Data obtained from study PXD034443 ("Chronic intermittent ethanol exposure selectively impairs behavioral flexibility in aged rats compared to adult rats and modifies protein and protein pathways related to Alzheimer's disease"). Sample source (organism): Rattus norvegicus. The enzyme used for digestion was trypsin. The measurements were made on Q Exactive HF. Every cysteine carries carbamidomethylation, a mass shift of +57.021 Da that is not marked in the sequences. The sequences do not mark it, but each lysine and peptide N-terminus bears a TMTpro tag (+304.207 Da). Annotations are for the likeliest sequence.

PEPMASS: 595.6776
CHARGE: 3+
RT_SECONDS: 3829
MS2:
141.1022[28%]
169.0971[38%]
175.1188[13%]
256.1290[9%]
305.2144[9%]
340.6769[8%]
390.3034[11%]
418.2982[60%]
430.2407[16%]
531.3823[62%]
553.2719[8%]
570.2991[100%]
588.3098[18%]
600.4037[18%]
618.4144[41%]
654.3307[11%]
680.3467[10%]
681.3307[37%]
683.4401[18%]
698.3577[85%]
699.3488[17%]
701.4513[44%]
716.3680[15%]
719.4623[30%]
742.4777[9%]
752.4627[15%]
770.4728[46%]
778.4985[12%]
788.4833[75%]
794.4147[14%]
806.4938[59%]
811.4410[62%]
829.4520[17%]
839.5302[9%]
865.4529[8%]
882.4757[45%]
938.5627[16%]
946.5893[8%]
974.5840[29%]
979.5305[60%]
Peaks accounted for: none
Best candidate: unidentified
Observed mass: 1784.011 Da